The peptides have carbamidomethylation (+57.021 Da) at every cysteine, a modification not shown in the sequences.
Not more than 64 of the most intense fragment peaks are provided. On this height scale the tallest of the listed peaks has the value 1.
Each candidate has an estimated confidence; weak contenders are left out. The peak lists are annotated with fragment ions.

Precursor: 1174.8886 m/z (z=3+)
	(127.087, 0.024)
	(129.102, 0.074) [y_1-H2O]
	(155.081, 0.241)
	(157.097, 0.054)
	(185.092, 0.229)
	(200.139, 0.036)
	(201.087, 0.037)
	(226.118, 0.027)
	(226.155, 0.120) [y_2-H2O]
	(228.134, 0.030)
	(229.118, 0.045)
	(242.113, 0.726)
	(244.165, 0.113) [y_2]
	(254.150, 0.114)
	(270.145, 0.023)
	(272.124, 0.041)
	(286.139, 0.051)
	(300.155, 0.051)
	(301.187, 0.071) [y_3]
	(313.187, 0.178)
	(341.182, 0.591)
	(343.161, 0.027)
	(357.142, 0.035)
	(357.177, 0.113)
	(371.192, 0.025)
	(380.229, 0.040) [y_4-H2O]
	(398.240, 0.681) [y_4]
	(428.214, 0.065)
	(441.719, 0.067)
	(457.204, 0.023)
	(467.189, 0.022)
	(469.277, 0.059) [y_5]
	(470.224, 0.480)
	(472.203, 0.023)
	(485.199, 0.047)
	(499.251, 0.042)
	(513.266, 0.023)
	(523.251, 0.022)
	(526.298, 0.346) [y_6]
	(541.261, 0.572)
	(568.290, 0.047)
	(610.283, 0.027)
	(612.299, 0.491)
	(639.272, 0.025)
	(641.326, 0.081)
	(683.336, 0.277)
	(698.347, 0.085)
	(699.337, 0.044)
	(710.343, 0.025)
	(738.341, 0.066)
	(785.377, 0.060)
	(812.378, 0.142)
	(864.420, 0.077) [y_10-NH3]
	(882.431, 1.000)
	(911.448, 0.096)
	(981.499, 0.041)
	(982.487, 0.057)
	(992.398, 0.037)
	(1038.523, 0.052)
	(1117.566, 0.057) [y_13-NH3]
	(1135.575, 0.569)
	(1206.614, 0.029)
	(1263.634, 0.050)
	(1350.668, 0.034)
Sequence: [+42.0106]-MAAGVEAAAEVAATEIKMEEESGAPGVPSGNGAPGPK
Confidence: possible
Neutral mass: 3521.644 Da

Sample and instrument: Origin (species): Homo sapiens. Sample conditions: material: cells; method: Q Exactive LC-MS/MS. Fragmentation was done with HCD.